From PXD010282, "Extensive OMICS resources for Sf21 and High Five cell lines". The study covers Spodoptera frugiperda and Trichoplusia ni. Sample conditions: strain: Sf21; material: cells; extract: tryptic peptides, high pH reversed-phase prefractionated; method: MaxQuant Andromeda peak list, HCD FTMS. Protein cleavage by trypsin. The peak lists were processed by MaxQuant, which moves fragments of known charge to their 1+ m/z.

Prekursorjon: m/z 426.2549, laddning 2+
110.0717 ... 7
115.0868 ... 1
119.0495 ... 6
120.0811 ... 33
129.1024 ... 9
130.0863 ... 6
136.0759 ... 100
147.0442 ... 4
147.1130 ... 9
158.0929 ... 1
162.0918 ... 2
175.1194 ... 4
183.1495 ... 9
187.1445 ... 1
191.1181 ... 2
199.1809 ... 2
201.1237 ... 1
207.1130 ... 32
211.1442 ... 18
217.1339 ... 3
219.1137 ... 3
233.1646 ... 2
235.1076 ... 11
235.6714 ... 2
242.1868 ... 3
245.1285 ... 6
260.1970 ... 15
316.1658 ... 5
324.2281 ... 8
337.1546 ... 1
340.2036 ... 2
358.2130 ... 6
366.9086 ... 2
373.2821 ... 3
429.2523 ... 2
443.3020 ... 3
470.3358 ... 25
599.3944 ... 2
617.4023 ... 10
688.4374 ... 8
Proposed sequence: YAFPLLK
Reliability: high
Modified residues: none
Elemental formula: C44H66N8O9
Explained intensity: 88%
Neutral mass: 850.495 Da
What each peak is:
imm(F)	120.0811
y1-H2O	129.1024
y1-NH3	130.0863
imm(Y)	136.0759
y1	147.1130
PL-CO internal	183.1495
AF-CO internal	191.1181
a2	207.1130
PL internal	211.1442
FP-CO internal	217.1339
AF internal	219.1137
b2	235.1076
y4++	235.6714
y2-H2O	242.1868
FP internal	245.1285
y2	260.1970
AFP internal	316.1658
PLL internal	324.2281
FPL internal	358.2130
y3	373.2821
AFPL internal	429.2523
y4	470.3358
y5	617.4023
y6	688.4374